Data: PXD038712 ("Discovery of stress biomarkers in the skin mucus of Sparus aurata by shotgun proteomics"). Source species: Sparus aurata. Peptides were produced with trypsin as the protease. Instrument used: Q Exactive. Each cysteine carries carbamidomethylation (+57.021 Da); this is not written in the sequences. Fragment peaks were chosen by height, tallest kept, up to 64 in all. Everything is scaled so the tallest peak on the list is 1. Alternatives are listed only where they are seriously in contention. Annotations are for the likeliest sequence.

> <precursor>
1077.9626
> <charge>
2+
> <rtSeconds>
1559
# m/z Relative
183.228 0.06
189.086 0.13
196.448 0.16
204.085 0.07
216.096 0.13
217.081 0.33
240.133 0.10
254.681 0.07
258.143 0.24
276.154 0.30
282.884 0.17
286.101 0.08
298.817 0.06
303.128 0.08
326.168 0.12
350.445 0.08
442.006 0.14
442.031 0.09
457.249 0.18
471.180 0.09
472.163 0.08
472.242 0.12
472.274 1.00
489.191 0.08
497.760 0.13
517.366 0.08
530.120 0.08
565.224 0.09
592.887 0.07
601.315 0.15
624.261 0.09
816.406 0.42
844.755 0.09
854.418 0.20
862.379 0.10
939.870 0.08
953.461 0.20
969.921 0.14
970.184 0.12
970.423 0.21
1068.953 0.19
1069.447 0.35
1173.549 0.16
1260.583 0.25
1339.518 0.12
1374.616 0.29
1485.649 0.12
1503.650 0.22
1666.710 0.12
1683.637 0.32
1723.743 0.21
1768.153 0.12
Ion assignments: 189.086 a2, 216.096 internal SQ, 217.081 b2, 258.143 y2-18, 276.154 y2, 286.101 b3-18, 326.168 internal EPV, 471.180 b5-18, 472.163 b5-17, 472.274 y4, 489.191 b5, 601.315 y5, 816.406 y7, 862.379 y15^2, 953.461 y8, 969.921 y17^2, 970.423 y17^2 isotope, 1068.953 precursor-18^2, 1069.447 precursor-17^2, 1173.549 y10, 1260.583 y11, 1339.518 b12, 1374.616 y12, 1485.649 y13-18, 1503.650 y13, 1666.710 y14, 1683.637 b15, 1723.743 y15
Peptide: SESQGYENSGYHSQEPVEK 0.99
Modifications: none
Molecular formula: C90H131N25O37
Calculated monoisotopic mass: 2153.9138 Da
Precursor mass error: -1.4 ppm
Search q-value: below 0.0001
Organism: Sparus aurata
Neutral mass: 2153.911 Da
Order not shown by the fragments: S1-E2, S3-Q4, G10-Y11, S13-Q14, P16-V17, E18-K19